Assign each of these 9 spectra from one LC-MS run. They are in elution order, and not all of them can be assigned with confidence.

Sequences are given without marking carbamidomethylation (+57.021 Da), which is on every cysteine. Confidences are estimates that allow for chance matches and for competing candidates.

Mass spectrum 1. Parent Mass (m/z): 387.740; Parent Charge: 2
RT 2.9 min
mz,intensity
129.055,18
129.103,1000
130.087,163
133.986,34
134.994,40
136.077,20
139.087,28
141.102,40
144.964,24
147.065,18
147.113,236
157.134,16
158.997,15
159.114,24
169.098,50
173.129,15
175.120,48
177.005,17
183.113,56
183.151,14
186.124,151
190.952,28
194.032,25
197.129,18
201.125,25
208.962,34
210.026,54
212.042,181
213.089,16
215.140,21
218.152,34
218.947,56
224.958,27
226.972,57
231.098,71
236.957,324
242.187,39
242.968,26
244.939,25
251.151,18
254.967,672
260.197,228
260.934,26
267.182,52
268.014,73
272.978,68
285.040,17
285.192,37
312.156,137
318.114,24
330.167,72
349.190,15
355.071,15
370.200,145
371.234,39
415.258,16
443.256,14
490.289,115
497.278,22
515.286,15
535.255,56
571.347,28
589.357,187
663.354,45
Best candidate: GKVTEIK [very weak, 30%]
Neutral mass: 773.465 Da
Peak assignments:
| m/z | ion |
|---|---|
| 129.103 | y1-H2O+ |
| 130.087 | y1-NH3+ |
| 147.113 | y1+ |
| 169.098 | b2-NH3+ |
| 186.124 | b2+ |
| 242.187 | y2-H2O+ |
| 260.197 | y2+ |
| 267.182 | b3-H2O+ |
| 285.192 | b3+ |
| 312.156 | internal VTE-H2O |
| 330.167 | internal VTE |
| 371.234 | y3-H2O+ |
| 490.289 | y4+ |
| 497.278 | b5-H2O+ |
| 515.286 | b5+ |
| 571.347 | y5-H2O+ |
| 589.357 | y5+ |

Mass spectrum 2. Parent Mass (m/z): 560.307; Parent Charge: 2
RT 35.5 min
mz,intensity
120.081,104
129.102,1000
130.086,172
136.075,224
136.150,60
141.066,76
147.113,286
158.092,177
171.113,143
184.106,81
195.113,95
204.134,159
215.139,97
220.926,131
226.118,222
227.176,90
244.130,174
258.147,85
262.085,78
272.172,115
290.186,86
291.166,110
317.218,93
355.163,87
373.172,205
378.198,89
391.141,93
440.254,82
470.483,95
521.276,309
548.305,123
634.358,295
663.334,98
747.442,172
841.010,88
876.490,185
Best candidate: DKEIITCLK [strong, 95%]
Modifications: only the fixed ones
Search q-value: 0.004
Neutral mass: 1118.599 Da
Peak assignments:
| m/z | ion |
|---|---|
| 129.102 | y1-H2O+ |
| 130.086 | y1-NH3+ |
| 147.113 | y1+ |
| 226.118 | b2-H2O+ |
| 244.130 | b2+ |
| 291.166 | b5-H2O++ |
| 355.163 | b3-H2O+ |
| 373.172 | b3+ |
| 521.276 | y4+ |
| 634.358 | y5+ |
| 747.442 | y6+ |
| 876.490 | y7+ |

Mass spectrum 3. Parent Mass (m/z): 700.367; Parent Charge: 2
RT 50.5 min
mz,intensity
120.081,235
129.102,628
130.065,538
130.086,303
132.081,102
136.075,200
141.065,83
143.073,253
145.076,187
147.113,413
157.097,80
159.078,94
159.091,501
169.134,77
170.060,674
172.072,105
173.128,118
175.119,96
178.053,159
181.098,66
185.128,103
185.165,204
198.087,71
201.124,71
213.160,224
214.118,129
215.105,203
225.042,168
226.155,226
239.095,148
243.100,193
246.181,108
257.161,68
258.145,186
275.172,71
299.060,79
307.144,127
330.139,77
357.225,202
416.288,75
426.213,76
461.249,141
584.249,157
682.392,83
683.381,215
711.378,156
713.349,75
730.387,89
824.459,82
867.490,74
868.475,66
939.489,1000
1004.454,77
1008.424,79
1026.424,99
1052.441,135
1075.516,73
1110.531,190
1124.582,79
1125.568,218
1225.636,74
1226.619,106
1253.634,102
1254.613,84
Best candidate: SLRPQEIDWQK [strong, 95%]
Modifications: none
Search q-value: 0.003
Neutral mass: 1398.719 Da
Peak assignments:
| m/z | ion |
|---|---|
| 129.102 | y1-H2O+ |
| 130.086 | y1-NH3+ |
| 147.113 | y1+ |
| 159.091 | immonium W |
| 173.128 | a2+ |
| 201.124 | b2+ |
| 257.161 | y2-H2O+ |
| 258.145 | y2-NH3+ |
| 275.172 | y2+ |
| 357.225 | b3+ |
| 461.249 | y3+ |
| 683.381 | a6+ |
| 711.378 | b6+ |
| 824.459 | b7+ |
| 939.489 | b8+ |
| 1125.568 | b9+ |
| 1225.636 | a10+ |
| 1253.634 | b10+ |

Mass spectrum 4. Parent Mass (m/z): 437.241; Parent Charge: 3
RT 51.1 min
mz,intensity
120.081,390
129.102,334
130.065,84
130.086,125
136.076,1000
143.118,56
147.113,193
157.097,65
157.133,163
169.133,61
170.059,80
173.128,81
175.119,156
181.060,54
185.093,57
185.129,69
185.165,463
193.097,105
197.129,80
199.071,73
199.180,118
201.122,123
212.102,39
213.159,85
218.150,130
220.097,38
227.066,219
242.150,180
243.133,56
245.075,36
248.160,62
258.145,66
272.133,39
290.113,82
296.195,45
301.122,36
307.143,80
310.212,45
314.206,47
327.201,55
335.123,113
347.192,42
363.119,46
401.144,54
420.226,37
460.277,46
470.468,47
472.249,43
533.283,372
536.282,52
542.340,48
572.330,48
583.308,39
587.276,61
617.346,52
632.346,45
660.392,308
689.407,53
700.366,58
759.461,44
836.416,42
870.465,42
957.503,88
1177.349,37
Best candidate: AAIPSGLLDSHTK [strong, 90%]
Modifications: none
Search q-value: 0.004
Neutral mass: 1308.701 Da
Peak assignments:
| m/z | ion |
|---|---|
| 129.102 | y1-H2O+ |
| 130.086 | y1-NH3+ |
| 147.113 | y1+ |
| 248.160 | y2+ |
| 472.249 | y4+ |
| 587.276 | y5+ |
| 700.366 | y6+ |
| 870.465 | y8+ |
| 957.503 | y9+ |

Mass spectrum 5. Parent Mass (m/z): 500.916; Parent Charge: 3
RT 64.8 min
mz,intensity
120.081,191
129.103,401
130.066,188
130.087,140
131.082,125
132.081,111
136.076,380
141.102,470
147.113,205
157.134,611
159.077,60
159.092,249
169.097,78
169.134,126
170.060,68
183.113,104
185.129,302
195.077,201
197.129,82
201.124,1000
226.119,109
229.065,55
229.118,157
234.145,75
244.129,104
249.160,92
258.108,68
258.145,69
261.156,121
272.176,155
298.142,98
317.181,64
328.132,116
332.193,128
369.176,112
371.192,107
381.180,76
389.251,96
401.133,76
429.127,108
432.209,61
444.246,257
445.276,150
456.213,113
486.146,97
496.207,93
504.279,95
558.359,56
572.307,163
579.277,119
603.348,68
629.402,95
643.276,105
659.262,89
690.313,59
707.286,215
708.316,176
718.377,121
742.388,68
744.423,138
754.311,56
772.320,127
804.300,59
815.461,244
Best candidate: no peptide assigned
Neutral mass: 1499.726 Da

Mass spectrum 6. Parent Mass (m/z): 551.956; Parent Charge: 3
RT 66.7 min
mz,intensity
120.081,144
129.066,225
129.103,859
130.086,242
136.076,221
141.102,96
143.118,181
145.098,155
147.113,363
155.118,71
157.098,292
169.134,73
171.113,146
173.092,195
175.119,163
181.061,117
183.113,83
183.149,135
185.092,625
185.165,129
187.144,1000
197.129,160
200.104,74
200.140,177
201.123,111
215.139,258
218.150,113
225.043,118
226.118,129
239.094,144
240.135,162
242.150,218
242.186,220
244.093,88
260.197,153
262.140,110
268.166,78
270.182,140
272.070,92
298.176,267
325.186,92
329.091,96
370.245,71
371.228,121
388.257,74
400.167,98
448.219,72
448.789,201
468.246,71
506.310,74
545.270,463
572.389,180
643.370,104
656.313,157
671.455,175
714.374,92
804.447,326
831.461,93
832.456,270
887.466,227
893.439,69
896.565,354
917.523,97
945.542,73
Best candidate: none found
Neutral mass: 1652.846 Da

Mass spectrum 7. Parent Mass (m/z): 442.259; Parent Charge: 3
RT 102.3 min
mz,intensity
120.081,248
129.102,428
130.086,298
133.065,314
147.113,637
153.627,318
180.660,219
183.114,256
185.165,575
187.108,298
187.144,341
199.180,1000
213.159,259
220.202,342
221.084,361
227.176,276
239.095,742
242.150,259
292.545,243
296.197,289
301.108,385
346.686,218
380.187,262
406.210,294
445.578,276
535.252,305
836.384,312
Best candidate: not identified
Neutral mass: 1323.755 Da

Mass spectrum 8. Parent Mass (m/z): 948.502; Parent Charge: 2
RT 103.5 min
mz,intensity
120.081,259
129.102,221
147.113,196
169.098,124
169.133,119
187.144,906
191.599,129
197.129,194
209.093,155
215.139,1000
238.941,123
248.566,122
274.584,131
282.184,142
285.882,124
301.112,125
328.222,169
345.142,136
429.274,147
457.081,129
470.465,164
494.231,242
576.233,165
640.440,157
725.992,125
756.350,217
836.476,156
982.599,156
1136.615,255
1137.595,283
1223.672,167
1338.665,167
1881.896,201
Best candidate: unassigned
Neutral mass: 1894.989 Da

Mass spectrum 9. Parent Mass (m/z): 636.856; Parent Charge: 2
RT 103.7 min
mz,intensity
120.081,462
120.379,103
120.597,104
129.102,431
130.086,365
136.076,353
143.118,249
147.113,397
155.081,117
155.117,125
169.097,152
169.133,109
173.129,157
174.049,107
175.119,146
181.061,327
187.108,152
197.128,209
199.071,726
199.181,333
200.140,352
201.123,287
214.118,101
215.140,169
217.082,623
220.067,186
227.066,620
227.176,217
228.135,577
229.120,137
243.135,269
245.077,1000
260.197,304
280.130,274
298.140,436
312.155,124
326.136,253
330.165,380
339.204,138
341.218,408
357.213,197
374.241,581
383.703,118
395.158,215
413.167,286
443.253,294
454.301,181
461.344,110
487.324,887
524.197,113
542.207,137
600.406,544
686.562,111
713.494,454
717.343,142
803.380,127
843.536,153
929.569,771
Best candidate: EDVSELILNIK [very strong, 99%]
Modifications: none
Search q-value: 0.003
Neutral mass: 1271.697 Da
Peak assignments:
| m/z | ion |
|---|---|
| 129.102 | y1-H2O+ |
| 130.086 | y1-NH3+ |
| 147.113 | y1+ |
| 169.097 | internal VS-H2O |
| 187.108 | internal VS |
| 199.181 | internal LI-CO |
| 200.140 | internal LN-CO |
| 215.140 | internal EL-CO |
| 217.082 | a2+ |
| 227.066 | b2-H2O+ |
| 227.176 | internal LI |
| 228.135 | internal LN |
| 243.135 | internal EL |
| 245.077 | b2+ |
| 260.197 | y2+ |
| 312.155 | internal SEL-H2O |
| 326.136 | b3-H2O+ |
| 330.165 | internal SEL |
| 341.218 | internal ILN |
| 357.213 | y3-NH3+ |
| 374.241 | y3+ |
| 413.167 | b4-H2O+ |
| 443.253 | internal SELI |
| 454.301 | internal LILN |
| 487.324 | y4+ |
| 542.207 | b5-H2O+ |
| 600.406 | y5+ |
| 713.494 | y6+ |
| 929.569 | y8+ |

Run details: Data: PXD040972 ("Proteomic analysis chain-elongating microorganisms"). Recorded for this sample: organism: Clostridium kluyveri-dominated enrichment culture; material: cell pellet; medium: mineral medium. Digestion of the proteins employed trypsin. The measurements used Q Exactive as the mass spectrometer and HCD for fragmentation.